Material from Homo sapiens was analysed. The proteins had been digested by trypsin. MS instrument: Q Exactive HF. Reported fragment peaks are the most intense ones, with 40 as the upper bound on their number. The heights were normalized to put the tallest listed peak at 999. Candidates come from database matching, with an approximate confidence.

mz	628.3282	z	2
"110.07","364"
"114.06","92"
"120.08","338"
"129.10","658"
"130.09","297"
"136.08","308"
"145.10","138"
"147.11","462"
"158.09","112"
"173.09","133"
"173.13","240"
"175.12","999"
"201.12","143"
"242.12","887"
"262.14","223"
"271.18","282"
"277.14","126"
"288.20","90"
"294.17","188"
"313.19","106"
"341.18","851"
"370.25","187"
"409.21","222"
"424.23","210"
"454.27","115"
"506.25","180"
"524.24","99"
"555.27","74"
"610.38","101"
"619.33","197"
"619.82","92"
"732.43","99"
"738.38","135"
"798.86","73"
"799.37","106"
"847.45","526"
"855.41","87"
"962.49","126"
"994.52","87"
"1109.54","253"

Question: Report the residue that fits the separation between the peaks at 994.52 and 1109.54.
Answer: A difference of 115.02 is observed; it matches aspartate (D), residue mass 115.03.

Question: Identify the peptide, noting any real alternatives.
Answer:
* HRPDLIDFDK, confident

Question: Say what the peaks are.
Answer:
* 110.07 = imm(H)
* 120.08 = imm(F)
* 129.10 = y1-H2O
* 130.09 = y1-NH3
* 147.11 = y1
* 262.14 = y2
* 277.14 = b2-NH3
* 294.17 = b2
* 409.21 = y3
* 424.23 = b7^2
* 506.25 = b4
* 524.24 = y4
* 555.27 = b9^2
* 619.33 = b5
* 619.82 = precursor-NH3^2
* 732.43 = b6
* 847.45 = b7
* 962.49 = y8
* 994.52 = b8
* 1109.54 = b9

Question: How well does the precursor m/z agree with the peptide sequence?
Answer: theoretical_mz=628.3251; error=+4.9 ppm.

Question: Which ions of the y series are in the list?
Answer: y1, y2, y3, y4 and y8.

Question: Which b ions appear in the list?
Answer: b2, b4, b5, b6, b7, b8 and b9.

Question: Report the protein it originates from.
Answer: Spectrin beta chain, erythrocytic (SPTB, P11277), residues 215 to 224; number of other genes with the same peptide: 1.